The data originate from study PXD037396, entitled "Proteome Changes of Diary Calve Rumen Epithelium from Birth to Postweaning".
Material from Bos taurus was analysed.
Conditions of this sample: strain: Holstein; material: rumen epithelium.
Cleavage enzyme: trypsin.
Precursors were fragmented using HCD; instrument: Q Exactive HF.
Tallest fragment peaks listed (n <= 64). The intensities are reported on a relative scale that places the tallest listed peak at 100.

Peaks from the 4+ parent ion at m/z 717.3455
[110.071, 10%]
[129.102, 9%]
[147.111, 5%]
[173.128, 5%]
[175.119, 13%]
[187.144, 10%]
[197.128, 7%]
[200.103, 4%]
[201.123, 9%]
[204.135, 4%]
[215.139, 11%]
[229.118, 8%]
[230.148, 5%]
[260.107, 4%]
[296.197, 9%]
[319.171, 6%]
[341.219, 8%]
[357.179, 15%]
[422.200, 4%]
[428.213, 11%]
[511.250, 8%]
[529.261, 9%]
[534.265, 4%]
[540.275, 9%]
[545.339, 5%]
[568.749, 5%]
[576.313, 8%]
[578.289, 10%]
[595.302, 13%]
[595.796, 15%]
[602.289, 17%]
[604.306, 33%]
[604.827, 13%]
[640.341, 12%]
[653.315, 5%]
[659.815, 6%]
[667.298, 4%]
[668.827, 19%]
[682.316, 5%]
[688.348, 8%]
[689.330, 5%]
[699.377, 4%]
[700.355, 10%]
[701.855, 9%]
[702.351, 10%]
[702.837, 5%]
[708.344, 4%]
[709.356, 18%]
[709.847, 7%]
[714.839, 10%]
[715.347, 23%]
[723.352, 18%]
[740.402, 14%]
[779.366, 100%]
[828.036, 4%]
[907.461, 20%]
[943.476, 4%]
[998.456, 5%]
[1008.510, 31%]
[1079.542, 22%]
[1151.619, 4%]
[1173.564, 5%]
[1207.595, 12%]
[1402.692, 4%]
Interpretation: LTVASHEEMHNTAPPGQGHR[Deamidated]HGPGYGK (toss-up); else LTVASHEEMHNTAPPGQGHRHGPGYGK picked at isotope +1 (long shot); else LTVASHEEMHNTAPPGQ[Deamidated]GHRHGPGYGK (long shot)
Protein: Protein S100-A9 (S100A9, P28783) | Residues: 86-112 | Species: Bos taurus
Peak labels for the first candidate:
[110.071, 10%] Imm-H
[129.102, 9%] y1-18
[147.111, 5%] y1
[173.128, 5%] unassigned
[175.119, 13%] unassigned
[187.144, 10%] a2
[197.128, 7%] b2-18
[200.103, 4%] unassigned
[201.123, 9%] unassigned
[204.135, 4%] y2
[215.139, 11%] b2
[229.118, 8%] unassigned
[230.148, 5%] unassigned
[260.107, 4%] unassigned
[296.197, 9%] b3-18
[319.171, 6%] unassigned
[341.219, 8%] unassigned
[357.179, 15%] unassigned
[422.200, 4%] unassigned
[428.213, 11%] unassigned
[511.250, 8%] unassigned
[529.261, 9%] unassigned
[534.265, 4%] unassigned
[540.275, 9%] unassigned
[545.339, 5%] unassigned
[568.749, 5%] unassigned
[576.313, 8%] unassigned
[578.289, 10%] y6
[595.302, 13%] unassigned
[595.796, 15%] unassigned
[602.289, 17%] unassigned
[604.306, 33%] unassigned
[604.827, 13%] unassigned
[640.341, 12%] unassigned
[653.315, 5%] unassigned
[659.815, 6%] unassigned
[667.298, 4%] b12-17(2+)
[668.827, 19%] unassigned
[682.316, 5%] unassigned
[688.348, 8%] unassigned
[689.330, 5%] unassigned
[699.377, 4%] unassigned
[700.355, 10%] unassigned
[701.855, 9%] unassigned
[702.351, 10%] unassigned
[702.837, 5%] unassigned
[708.344, 4%] unassigned
[709.356, 18%] unassigned
[709.847, 7%] unassigned
[714.839, 10%] y14-17(2+)
[715.347, 23%] y7
[723.352, 18%] y14(2+)
[740.402, 14%] unassigned
[779.366, 100%] unassigned
[828.036, 4%] y23(3+)
[907.461, 20%] unassigned
[943.476, 4%] unassigned
[998.456, 5%] b9
[1008.510, 31%] unassigned
[1079.542, 22%] unassigned
[1151.619, 4%] unassigned
[1173.564, 5%] unassigned
[1207.595, 12%] unassigned
[1402.692, 4%] unassigned